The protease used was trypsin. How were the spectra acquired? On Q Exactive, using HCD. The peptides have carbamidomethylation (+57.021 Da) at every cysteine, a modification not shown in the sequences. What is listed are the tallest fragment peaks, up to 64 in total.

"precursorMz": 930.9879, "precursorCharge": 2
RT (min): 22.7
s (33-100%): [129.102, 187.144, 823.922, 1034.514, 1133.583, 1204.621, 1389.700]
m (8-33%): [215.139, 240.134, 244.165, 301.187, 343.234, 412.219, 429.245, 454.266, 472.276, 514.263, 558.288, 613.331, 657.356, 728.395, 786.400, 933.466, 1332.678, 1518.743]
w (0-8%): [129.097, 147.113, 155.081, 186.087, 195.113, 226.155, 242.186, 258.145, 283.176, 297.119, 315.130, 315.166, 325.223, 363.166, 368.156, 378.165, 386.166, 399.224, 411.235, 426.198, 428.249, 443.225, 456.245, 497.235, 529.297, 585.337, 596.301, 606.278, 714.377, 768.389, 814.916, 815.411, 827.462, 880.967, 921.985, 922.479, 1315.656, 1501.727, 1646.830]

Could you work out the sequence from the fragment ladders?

The uncharged mass of the precursor at m/z 930.9879 (2+) is 1859.961 Da.

Here is the y series, read from the C-terminus and starting from water plus a proton (19.018):
y1 147.113: +128.095 = K
y2 244.165: +97.052 = P
y3 301.187: +57.022 = G
y4 429.245: +128.058 = Q
y5 558.288: +129.043 = E
y7 786.400: +228.112 = maybe D + L/I, or E + V, or M + P; order not shown
y8 933.466: +147.066 = F
y9 1034.514: +101.048 = T
y10 1133.583: +99.069 = V
y12 1332.678: +199.095 = maybe A + Q; order not shown
y13 1389.700: +57.022 = G
y14 1518.743: +129.043 = E
y15 1646.830: +128.087 = K
Whole peptide (MH+) minus the last y ion: 214.14 = maybe L/I + T; order not shown

The b ions, taken from the N-terminus, build up from a proton (1.007):
b2 215.139: +214.132 = maybe L/I + T; order not shown
b3 343.234: +128.095 = K
b4 472.276: +129.042 = E
b5 529.297: +57.021 = G
b6 657.356: +128.059 = Q
b7 728.395: +71.039 = A
b8 827.462: +99.067 = V
b? 1204.621: +377.159 = a stretch of undetermined residues

Given the precursor mass, the b ion at 1204.621 and the y ion at 786.400 break bonds that are 129.05 apart: E
Given the precursor mass, the b ion at 1204.621 and the y ion at 558.288 break bonds that are 99.07 apart: V

These singly charged ions give only part of the sequence: {214.132}KEGQAVTFEVEQGPK.

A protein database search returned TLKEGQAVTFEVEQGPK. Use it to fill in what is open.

Gap 214.132 -> TL (214.132)
Total: 1859.963 Da calculated, 1859.961 Da from the precursor.

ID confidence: 99%
Assignments:
147.113  y1 +K
244.165  y2 +P
301.187  y3 +G
429.245  y4 +Q
558.288  y5 +E
786.400  y7 +EV
933.466  y8 +F
1034.514  y9 +T
1133.583  y10 +V
1332.678  y12 +QA
1389.700  y13 +G
1518.743  y14 +E
1646.830  y15 +K
823.922  y15^2
215.139  b2 +TL
343.234  b3 +K
472.276  b4 +E
529.297  b5 +G
657.356  b6 +Q
728.395  b7 +A
827.462  b8 +V
1204.621  b11 +TFE
129.102  y1-H2O
226.155  y2-H2O
283.176  y3-H2O
411.235  y4-H2O
412.219  y4-NH3
768.389  y7-H2O
1315.656  y12-NH3
1501.727  y14-NH3
814.916  y15-H2O^2
815.411  y15-NH3^2
325.223  b3-H2O
454.266  b4-H2O
456.245  b9-NH3^2
187.144  a2
921.985  prec-H2O^2
922.479  prec-NH3^2
155.081  int GP
186.087  int GQ
240.134  int KE-H2O
242.186  int LK
258.145  int KE
297.119  int EGQ-H2O
315.130  int EGQ
315.166  int KEG
378.165  int TFE
386.166  int EGQA
428.249  int LKEG
443.225  int KEGQ